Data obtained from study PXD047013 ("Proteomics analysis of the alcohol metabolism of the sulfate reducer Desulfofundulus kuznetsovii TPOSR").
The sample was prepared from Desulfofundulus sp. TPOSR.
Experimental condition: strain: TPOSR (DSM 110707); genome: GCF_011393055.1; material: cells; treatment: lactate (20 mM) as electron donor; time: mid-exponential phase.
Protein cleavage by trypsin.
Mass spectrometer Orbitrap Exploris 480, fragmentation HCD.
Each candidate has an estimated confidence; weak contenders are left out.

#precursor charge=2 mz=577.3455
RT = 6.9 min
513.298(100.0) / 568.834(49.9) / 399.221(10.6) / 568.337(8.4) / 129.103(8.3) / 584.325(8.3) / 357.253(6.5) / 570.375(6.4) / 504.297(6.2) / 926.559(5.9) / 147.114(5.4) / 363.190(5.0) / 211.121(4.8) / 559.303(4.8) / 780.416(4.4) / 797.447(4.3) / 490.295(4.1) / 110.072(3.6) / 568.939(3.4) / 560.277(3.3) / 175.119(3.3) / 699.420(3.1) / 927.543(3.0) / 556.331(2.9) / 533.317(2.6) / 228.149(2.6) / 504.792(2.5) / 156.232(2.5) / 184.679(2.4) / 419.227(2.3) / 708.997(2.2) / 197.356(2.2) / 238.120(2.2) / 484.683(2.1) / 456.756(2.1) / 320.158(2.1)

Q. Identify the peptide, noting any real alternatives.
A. ARVQEGRPIK
ID confidence: confident

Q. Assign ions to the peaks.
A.
  568.834 parent-17(2+)
  399.221 b7(2+)
  568.337 parent-18(2+)
  129.103 y1-18
  584.325 b5
  357.253 y3
  570.375 y5
  504.297 b9(2+)
  926.559 y8
  147.114 y1
  211.121 b2-17
  780.416 b7-17
  797.447 b7
  699.420 y6
  533.317 y9-17(2+)
  228.149 b2